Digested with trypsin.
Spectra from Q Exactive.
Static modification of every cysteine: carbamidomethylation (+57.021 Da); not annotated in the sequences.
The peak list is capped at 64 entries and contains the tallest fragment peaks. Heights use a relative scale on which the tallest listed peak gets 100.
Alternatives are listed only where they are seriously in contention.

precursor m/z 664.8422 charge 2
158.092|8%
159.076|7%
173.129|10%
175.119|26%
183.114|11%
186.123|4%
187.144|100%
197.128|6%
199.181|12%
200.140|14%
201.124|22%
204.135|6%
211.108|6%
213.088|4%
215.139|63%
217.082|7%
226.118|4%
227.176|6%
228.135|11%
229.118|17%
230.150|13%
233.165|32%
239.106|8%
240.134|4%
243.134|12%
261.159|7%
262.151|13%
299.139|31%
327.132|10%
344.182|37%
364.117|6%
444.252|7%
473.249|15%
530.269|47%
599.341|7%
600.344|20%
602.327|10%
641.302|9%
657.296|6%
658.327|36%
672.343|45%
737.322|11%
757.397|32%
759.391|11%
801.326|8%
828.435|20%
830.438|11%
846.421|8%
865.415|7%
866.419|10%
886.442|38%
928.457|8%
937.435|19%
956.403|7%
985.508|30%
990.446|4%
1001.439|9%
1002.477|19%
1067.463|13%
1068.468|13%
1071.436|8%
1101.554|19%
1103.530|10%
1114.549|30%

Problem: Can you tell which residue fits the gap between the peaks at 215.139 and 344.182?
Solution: The separation is 129.043, consistent with glutamate (E) at residue mass 129.043.

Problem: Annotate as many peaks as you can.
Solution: {"187.14": "a2", "215.14": "b2", "530.27": "y6", "886.44": "y9", "344.18": "b3", "658.33": "y7", "757.40": "y8", "985.51": "y10", "1114.55": "y11", "175.12": "y1", "201.12": "int(EV-CO)", "229.12": "int(EV)", "473.25": "y5", "200.14": "int(VQ-CO)", "243.13": "int(LE)", "228.14": "int(VQ)", "641.30": "y7-NH3", "158.09": "y1-NH3", "197.13": "b2-H2O", "211.11": "int(EV-H2O)"}

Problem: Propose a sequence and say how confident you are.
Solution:
#1 TLEVEVQGPGSGR (prob. 99%)

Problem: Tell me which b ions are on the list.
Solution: b2 and b3.